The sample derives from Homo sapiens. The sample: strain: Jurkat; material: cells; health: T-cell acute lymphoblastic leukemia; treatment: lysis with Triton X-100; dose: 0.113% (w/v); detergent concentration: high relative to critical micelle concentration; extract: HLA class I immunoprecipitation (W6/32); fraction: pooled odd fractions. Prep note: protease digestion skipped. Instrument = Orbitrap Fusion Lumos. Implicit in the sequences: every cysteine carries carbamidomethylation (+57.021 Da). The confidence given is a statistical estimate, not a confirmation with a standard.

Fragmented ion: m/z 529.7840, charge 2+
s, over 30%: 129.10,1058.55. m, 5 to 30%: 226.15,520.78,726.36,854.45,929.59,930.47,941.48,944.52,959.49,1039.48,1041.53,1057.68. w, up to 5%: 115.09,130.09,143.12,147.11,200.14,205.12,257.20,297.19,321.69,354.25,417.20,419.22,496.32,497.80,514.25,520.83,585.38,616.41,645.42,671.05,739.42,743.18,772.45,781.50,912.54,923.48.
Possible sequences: {"KPRYPPDSV": "very high"}
Monoisotopic mass: 1057.5556 Da | Precursor mass error: -2.1 ppm | Share of listed intensity explained: 28% | Cleavages seen: 7 of 8 | Protein: Histone-lysine N-methyltransferase SMYD3 (SMYD3, Q9H7B4) | Protein positions: 94-102
Peak annotations:
y2: 205.12
b2: 226.15
b5^2+: 321.69
y4: 417.20
b7-17^2+: 419.22
y5: 514.25
precursor-18^2+: 520.78
internal PRYPPD: 726.36
b6: 739.42
b7: 854.45
b8-18: 923.48
y8: 930.47
b8: 941.48